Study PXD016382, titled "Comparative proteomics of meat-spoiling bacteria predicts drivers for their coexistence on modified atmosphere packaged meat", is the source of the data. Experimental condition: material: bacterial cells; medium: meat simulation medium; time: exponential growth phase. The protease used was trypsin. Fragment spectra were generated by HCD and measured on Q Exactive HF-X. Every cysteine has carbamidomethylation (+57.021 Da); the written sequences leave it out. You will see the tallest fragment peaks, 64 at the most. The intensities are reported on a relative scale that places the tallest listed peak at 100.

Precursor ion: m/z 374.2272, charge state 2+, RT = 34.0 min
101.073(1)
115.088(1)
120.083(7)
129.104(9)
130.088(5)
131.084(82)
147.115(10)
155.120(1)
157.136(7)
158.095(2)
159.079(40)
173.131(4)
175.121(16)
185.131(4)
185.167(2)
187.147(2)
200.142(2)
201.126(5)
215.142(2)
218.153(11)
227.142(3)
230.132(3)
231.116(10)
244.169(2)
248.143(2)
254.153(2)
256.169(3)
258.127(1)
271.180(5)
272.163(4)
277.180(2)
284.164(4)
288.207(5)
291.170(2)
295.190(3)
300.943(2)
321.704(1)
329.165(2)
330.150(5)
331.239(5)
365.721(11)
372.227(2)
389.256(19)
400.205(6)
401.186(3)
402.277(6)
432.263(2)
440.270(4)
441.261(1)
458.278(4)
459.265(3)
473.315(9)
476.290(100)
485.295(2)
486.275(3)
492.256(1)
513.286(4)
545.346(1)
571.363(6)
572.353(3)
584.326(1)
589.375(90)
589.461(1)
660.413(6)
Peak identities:
175.121,y1
288.207,y2
389.256,y3
476.290,y4
589.375,y5
295.190,y5++
660.413,y6
159.079,b2
272.163,b3
158.095,y1-NH3
271.180,y2-NH3
372.227,y3-NH3
458.278,y4-H2O
459.265,y4-NH3
230.132,y4-NH3++
571.363,y5-H2O
572.353,y5-NH3
321.704,y6-H2O++
254.153,b3-H2O
131.084,a2
244.169,a3
157.136,internal-AL-CO
173.131,internal-LS-CO
185.131,internal-AL
187.147,internal-TL-CO
201.126,internal-LS
215.142,internal-TL
Likeliest peptide: SALSTLR
Chance of being right: 0.99
Other contenders: none close
Mods: none
Elemental formula: C31H58N10O11
Mass error: +15.0 ppm
Explained intensity: 74%
Backbone bonds with an ion: 6 of 6
Measured neutral mass: 746.440 Da
Order not fixed by the main ion series: none